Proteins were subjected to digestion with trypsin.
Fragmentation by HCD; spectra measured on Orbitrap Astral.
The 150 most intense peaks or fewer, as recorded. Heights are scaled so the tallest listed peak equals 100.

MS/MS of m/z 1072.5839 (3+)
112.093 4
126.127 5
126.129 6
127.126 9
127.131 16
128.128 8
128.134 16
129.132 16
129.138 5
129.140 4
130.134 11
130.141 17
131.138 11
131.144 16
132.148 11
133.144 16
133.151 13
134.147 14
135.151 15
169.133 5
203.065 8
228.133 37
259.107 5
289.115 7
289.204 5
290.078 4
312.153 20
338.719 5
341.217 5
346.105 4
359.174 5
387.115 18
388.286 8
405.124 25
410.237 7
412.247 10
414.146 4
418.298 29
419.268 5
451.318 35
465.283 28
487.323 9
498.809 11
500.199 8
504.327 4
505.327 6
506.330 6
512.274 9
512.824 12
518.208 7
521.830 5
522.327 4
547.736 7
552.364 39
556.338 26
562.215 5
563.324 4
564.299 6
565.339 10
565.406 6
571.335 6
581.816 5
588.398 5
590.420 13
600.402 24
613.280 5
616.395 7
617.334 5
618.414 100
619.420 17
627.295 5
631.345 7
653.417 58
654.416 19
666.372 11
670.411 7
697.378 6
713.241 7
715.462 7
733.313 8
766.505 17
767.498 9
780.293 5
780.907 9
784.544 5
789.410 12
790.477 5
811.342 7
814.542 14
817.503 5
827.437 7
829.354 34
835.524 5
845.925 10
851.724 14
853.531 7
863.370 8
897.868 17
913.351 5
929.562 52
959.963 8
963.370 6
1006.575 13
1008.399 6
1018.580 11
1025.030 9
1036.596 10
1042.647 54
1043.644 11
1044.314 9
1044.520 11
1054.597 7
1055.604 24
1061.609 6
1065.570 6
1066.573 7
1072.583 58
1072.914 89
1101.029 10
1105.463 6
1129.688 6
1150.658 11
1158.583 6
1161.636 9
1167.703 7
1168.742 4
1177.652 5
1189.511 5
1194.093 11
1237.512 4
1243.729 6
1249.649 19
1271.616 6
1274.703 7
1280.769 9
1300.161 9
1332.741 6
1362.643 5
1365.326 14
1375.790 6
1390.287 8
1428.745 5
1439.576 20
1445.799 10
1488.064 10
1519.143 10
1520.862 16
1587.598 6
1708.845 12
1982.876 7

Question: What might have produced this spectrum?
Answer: (+304.21)-ISIPVDISDSDMMLNIINSSITTK(+304.21) (0.99)

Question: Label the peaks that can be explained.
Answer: y1 (451.318), y2 (552.364), y3 (653.417), y4 (766.505), y5 (853.531), y7 (1054.597), y8 (1167.703), y9 (1280.769), b1 (418.298), b2 (505.327), b3 (618.414), b4 (715.462), b5 (814.542), b6 (929.562), b7 (1042.647), b8 (1129.688), b13 (1708.845), y5-H2O (835.524), y7-H2O (1036.596), y8-NH3 (1150.658), b2-H2O (487.323), b3-H2O (600.402), b11-H2O (1428.745), a3 (590.420), precursor-H2O(3+) (1066.573), precursor(3+) (1072.583), int(SD) (203.065), int(LN) (228.133), int(NSS) (289.115), int(PVD) (312.153), int(LNI) (341.217), int(MLN) (359.174), int(SDSD) (405.124), int(PVDIS) (512.274), int(PVDISD) (627.295), reporter (126.127), reporter (126.129), reporter (127.126), reporter (127.131), reporter (128.128), reporter (128.134), reporter (129.132), reporter (129.138), reporter (129.140), reporter (130.134), reporter (130.141), reporter (131.138), reporter (131.144), reporter (132.148), reporter (133.144), reporter (133.151), reporter (134.147), reporter (135.151), b3 M+1 (619.420), y3 M+1 (654.416), b7 M+1 (1043.644), precursor(3+) M+1 (1072.914)

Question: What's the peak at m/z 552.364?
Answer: m/z 552.364: y2, the last 2 residues (TK), charge 1+.

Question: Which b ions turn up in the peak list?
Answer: b1, b2, b3, b4, b5, b6, b7, b8 and b13.